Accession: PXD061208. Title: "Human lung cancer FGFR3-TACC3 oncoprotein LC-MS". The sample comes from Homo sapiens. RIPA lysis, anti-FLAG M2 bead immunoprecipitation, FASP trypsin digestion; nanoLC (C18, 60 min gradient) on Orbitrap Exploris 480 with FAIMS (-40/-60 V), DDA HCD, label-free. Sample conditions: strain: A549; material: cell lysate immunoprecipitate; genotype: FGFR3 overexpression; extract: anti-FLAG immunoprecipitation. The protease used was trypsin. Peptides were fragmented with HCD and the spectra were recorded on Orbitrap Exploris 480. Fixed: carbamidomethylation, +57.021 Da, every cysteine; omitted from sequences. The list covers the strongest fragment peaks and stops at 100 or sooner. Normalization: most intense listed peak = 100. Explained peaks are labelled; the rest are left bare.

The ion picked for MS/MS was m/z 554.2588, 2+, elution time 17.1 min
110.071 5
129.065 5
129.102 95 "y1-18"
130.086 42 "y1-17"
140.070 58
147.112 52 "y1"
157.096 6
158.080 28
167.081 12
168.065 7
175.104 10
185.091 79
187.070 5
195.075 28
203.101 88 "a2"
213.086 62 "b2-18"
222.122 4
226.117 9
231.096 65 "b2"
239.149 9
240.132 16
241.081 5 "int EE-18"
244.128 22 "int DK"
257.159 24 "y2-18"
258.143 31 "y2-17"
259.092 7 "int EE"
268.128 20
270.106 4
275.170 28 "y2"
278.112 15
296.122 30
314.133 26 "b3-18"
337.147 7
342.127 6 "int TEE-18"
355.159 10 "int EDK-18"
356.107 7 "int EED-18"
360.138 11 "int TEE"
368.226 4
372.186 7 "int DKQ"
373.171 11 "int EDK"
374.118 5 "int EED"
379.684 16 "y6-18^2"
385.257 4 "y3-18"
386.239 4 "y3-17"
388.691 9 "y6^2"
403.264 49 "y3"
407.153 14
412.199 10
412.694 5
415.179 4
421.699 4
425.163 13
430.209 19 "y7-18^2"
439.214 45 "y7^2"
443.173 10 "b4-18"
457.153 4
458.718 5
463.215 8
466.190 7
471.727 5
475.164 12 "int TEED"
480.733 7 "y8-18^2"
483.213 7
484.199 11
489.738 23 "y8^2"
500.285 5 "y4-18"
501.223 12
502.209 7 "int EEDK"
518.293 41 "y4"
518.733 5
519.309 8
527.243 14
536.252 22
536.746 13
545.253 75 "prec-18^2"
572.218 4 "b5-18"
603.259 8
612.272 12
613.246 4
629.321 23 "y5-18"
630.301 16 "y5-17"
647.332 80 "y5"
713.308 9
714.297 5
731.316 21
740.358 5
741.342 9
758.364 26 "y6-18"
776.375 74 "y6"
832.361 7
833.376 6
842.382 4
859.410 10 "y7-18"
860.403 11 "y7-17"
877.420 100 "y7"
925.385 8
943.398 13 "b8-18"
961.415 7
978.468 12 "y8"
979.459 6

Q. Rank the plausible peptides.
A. ETTEEDKQK
ID confidence: very high, 99%
Lower-ranked matches: -

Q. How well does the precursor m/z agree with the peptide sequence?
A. The deviation from the calculated m/z of 554.2619 is -5.5 ppm.

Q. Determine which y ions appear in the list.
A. y1, y2, y3, y4, y5, y6, y7 and y8.

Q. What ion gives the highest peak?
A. m/z 877.420, ion y7, the last 7 residues (TEEDKQK), charge 1+.